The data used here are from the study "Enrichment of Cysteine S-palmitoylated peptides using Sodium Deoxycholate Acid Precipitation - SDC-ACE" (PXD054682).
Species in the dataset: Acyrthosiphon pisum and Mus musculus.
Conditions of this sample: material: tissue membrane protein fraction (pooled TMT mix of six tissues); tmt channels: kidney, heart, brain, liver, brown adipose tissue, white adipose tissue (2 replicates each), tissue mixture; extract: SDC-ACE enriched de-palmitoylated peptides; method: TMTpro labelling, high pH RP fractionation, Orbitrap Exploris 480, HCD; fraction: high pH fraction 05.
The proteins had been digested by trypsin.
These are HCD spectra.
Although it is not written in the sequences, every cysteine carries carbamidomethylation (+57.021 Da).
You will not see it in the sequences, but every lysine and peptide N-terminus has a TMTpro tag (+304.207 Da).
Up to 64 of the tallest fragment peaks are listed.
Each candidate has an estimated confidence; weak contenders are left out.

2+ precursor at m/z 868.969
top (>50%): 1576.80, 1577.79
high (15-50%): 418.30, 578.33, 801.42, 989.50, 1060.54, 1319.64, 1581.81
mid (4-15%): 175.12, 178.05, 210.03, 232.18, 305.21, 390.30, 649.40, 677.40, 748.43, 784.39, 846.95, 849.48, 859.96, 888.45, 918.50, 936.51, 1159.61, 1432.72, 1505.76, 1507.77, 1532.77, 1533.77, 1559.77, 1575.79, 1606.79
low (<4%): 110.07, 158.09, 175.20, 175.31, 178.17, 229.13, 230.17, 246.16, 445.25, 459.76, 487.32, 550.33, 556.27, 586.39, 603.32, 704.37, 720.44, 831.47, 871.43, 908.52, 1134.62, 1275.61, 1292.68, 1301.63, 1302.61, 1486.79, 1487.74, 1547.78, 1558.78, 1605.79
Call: LCVATSPTGTAQAR, probability 0.99
Chemical formula: C66[13C]7H126N20[15N]2O24S
Intensity explained: 47%
Bond coverage: 11 of 13
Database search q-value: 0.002
Source protein: Basement membrane-specific heparan sulfate proteoglycan core protein (Hspg2, E9PZ16)
Protein positions: 2023-2036
Taxon: Mus musculus
Termini: one end was not made by the enzyme
Order taken from the database: G9-T10, A11-Q12
Identified fragments: 158.09 -> y1-NH3, 175.12 -> y1, 229.13 -> y2-NH3, 246.16 -> y2, 305.21 -> whole tag, 390.30 -> a1, 418.30 -> b1, 445.25 -> y4, 550.33 -> a2, 556.27 -> internal PTGTAQ, 578.33 -> b2, 603.32 -> y6, 649.40 -> a3, 677.40 -> b3, 704.37 -> y7, 720.44 -> a4, 748.43 -> b4, 784.39 -> y8-NH3, 801.42 -> y8, 831.47 -> b5-H2O, 849.48 -> b5, 859.96 -> p-H2O^2, 871.43 -> y9-NH3, 888.45 -> y9, 908.52 -> a6, 918.50 -> b6-H2O, 936.51 -> b6, 989.50 -> y10, 1060.54 -> y11, 1134.62 -> b8, 1159.61 -> y12, 1292.68 -> b10, 1301.63 -> y13-H2O, 1302.61 -> y13-NH3, 1319.64 -> y13